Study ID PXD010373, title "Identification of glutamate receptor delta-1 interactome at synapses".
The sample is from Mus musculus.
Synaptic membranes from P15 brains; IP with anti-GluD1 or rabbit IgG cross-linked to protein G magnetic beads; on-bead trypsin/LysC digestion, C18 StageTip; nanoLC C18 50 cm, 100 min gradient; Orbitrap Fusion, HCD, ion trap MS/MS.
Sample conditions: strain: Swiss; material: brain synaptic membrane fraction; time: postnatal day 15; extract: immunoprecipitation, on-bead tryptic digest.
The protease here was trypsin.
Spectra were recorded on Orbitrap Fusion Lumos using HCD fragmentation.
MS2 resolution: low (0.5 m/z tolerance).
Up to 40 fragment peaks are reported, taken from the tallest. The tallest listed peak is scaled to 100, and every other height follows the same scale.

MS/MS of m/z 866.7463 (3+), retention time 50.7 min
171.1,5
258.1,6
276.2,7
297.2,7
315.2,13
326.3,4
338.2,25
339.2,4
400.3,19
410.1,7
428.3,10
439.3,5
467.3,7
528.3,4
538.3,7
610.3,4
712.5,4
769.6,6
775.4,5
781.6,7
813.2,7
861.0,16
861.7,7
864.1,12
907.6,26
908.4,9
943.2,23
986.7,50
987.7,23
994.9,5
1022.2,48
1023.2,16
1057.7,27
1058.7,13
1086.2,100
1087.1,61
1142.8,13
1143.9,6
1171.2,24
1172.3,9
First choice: SGLGLGAASASTSGSGPADSVMRQDYR
Probability: 90%
Modifications: none; Share of listed intensity explained: 67%; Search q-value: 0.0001; From protein: Microtubule-associated protein 6 (Map6, Q7TSJ2); Measured neutral mass: 2597.217 Da
Interpreted peaks: 338.2 (y(2)), 864.1 (y(16)(2+)), 907.6 (y(17)(2+)), 943.2 (y(18)(2+)), 986.7 (y(19)(2+)), 1022.2 (y(20)(2+)), 1057.7 (y(21)(2+)), 1086.2 (y(22)(2+)), 1142.8 (y(23)(2+)), 1171.2 (y(24)(2+)), 258.1 (b(3)), 315.2 (b(4)), 428.3 (b(5)), 297.2 (b(4)-18), 410.1 (b(5)-18), 467.3 (b(6)-18), 538.3 (b(7)-18), 400.3 (a(5)), 861.0 (precursor-18(3+))